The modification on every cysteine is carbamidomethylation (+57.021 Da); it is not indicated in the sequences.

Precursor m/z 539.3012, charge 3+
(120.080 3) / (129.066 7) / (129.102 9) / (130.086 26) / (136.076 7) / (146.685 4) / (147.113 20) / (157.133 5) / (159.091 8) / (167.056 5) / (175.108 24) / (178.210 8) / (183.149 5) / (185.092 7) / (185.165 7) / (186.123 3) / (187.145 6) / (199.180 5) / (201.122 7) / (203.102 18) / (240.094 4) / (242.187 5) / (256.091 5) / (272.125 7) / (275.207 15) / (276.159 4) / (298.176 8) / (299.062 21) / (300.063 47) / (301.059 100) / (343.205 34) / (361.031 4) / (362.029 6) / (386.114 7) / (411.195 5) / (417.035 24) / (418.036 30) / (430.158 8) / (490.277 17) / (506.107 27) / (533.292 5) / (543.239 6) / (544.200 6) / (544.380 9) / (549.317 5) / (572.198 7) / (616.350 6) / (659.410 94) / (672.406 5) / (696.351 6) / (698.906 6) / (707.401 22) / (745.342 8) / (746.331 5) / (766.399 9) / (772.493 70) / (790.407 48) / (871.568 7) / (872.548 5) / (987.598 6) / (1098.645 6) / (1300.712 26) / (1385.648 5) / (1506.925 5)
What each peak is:
129.10 → y1-H2O
130.09 → y1-NH3
147.11 → y1
175.11 → a2
185.09 → b2-H2O
203.10 → b2
272.13 → int N(deam)GV
275.21 → y2
298.18 → b3-H2O
430.16 → int ADQD
533.29 → precursor-H2O 3+
544.38 → y5
549.32 → y10-NH3 2+
659.41 → y6
707.40 → y13 2+
745.34 → b7
772.49 → y7
871.57 → y8
1300.71 → y12
Likeliest peptide: TTLADQDVIN(deam)GVIKK [99%]
Formula: C70H122N18O25; Calculated mass: 1614.8829 Da; Cleavages seen: 8 of 14; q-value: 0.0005; Protein: LARGE xylosyl- and glucuronyltransferase 2-like (LOC113500366, A0A7E5W9R6); Neutral mass: 1614.882 Da

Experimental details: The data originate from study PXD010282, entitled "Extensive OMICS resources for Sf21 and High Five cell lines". The study's record names Spodoptera frugiperda and Trichoplusia ni. Sample details: strain: High Five; material: cells; extract: tryptic peptides, high pH reversed-phase prefractionated; method: MaxQuant Andromeda peak list, HCD FTMS. Proteolysis: trypsin. These are deconvoluted peaks, so an ion of higher charge, the precursor included, can appear at its 1+ m/z.